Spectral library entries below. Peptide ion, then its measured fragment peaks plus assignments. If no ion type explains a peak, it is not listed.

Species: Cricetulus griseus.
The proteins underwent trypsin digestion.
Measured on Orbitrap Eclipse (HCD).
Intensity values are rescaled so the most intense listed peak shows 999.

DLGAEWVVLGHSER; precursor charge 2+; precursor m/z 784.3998
159.091 77 immonium W
175.119 179 y1
201.122 378 a2
229.118 186 b2
258.108 129 internal GAE
286.139 449 b3
316.128 68 internal EW
329.183 69 a4
357.178 190 b4
391.193 139 y3
458.225 88 a5
486.216 235 b5
528.254 119 y4
541.787 114 y9++
585.272 763 y5
606.305 98 y10++
670.342 236 y12++
672.295 308 b6
698.355 691 y6
771.361 211 b7
775.392 106 p-H2O++
775.879 100 p-NH3++
780.390 65 y7-NH3
797.423 999 y7
870.437 87 b8
896.494 807 y8
1082.568 744 y9
1211.614 490 y10
1339.670 225 y12
Confidence: 0.90

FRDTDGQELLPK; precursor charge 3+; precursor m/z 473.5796
147.112 273 y1
186.087 67 internal GQ
199.180 104 internal LL-CO
226.154 146 y2-H2O
227.175 62 internal LL
244.165 999 y2
287.151 67 b2-NH3
337.647 62 b6-H2O++
346.656 83 b6++
357.249 168 y3
470.334 140 y4
492.255 67 y9-NH3++
520.252 105 b4
599.373 220 y5
635.275 307 b5
692.293 197 b6
820.355 140 b7
949.396 124 b8
Confidence: 0.99

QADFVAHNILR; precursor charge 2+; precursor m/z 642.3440
172.108 164 a2
175.118 244 y1
445.170 147 b4-NH3
515.329 149 y4
633.340 629 p-H2O++
633.834 999 p-NH3++
652.386 398 y5
723.425 688 y6
822.489 317 y7
969.560 228 y8
Confidence: 0.99

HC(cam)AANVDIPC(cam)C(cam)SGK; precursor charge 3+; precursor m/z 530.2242
215.102 58 internal VD
258.090 59 internal PC(cam)
298.096 137 b2
354.643 577 y6++
369.133 84 b3
418.119 70 internal PC(cam)C(cam)
440.171 133 b4
451.197 135 y4
554.211 463 b5
611.226 187 y5
653.280 116 b6
708.277 999 y6
768.306 684 b7
821.355 82 y7
881.398 50 b8
936.385 59 y8
Confidence: 0.99

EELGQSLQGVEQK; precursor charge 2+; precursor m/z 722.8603
158.092 123 internal GQ-CO
186.086 150 internal GQ
231.097 352 a2
241.081 265 b2-H2O
257.160 98 y2-H2O
258.145 117 y2-NH3
259.091 704 b2
275.171 181 y2
299.171 251 internal LGQ
354.165 255 b3-H2O
372.176 98 b3
386.203 389 y3-H2O
404.213 265 y3
411.187 114 b4-H2O
428.213 110 internal ELGQ
539.245 96 b5-H2O
560.302 680 y5
593.824 106 y11++
626.274 149 b6-H2O
670.354 97 y6-H2O
671.334 312 y6-NH3
688.361 373 y6
801.445 341 y7
888.475 999 y8
999.506 165 y9-NH3
1016.537 209 y9
1056.532 125 y10-NH3
1073.558 934 y10
1186.642 322 y11
Confidence: 0.90